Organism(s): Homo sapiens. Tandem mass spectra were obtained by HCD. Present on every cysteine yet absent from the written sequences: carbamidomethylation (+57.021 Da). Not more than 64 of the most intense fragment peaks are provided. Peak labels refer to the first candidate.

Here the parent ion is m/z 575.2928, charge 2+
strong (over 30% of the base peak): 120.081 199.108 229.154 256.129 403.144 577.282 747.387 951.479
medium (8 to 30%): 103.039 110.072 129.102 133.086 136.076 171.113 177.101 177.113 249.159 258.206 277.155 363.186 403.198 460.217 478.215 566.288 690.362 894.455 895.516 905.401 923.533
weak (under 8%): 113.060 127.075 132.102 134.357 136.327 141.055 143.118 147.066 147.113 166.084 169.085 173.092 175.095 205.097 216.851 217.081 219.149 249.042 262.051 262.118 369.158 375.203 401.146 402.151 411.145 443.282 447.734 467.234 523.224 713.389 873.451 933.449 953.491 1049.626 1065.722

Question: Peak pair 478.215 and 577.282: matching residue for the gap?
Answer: Subtraction gives 99.067, which matches the residue mass of valine (V) (99.068).

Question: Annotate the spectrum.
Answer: y7 = 747.39, b3 = 256.13, y9 = 951.48, b2 = 199.11, imm. F = 120.08, y5 = 577.28, y8 = 894.46, y4 = 478.22, b5 = 460.22, y3 = 363.19, y6 = 690.36, y1-H2O = 129.10, p-H2O²⁺ = 566.29, internal-GF-CO = 177.10, a2 = 171.11, b4 = 403.20, y1 = 147.11, internal-GFG = 262.12, a4 = 375.20, y8²⁺ = 447.73, internal-GF = 205.10, internal-SE = 217.08, y9-H2O²⁺ = 467.23

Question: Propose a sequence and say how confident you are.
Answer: (+42.01)-GVGFGLVDSEK
Match confidence: near certain

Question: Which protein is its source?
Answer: Calsequestrin-1 (CASQ1, P31415), residues 103 to 113.

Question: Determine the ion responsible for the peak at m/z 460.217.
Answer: m/z 460.217 represents b5, namely the first 5 residues (GVGFG), charge 1+.

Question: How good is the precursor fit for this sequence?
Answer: Theoretical m/z 575.2930; mass error -0.3 ppm.

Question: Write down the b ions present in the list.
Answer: b2, b3, b4 and b5.